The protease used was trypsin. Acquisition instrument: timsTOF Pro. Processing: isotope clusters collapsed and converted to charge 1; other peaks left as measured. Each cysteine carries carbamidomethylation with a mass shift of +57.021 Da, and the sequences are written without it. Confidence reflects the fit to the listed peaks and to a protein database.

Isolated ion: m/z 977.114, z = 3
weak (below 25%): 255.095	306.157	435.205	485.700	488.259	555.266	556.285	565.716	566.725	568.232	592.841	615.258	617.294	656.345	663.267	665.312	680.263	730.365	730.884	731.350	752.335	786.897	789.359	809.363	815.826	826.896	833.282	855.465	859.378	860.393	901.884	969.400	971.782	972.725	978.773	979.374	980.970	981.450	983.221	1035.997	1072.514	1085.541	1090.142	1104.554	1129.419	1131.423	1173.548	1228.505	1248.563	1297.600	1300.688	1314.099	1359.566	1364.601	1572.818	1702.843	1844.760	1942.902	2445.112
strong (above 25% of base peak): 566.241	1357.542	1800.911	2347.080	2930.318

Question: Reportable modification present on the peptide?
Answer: Yes. To be listed: hydroxyisobutyrylation on K13.

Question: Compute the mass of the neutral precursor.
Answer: 2928.320 Da; that is (m/z − 1.00728) times 3.

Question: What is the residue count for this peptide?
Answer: 26 residues in total.

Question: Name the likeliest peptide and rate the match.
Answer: AVAGDASESALLK[hydroxyisobutyryl]CIEVCCGSVMEMR (prob. 90%)

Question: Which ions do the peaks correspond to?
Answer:
- 306.157: y2
- 435.205: y3
- 566.241: y4
- 617.294: internal-K[hydroxyisobutyryl]CIE
- 665.312: y5
- 730.365: b14 2+
- 752.335: y6
- 786.897: b15 2+
- 809.363: y7
- 815.826: y13 2+
- 859.378: b10
- 969.400: y8
- 980.970: b18 2+
- 1035.997: y16 2+
- 1085.541: b12
- 1129.419: y9
- 1173.548: b22-H2O 2+
- 1228.505: y10
- 1357.542: y11
- 1572.818: b15
- 1800.911: b17
- 1844.760: y14
- 1942.902: b18-H2O
- 2347.080: b22-NH3
- 2445.112: y20

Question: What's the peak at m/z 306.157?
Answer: m/z 306.157 = y2; the last 2 residues (MR), charge 1+.

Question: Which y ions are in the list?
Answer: y2, y3, y4, y5, y6, y7, y8, y9, y10, y11, y13, y14, y16 and y20.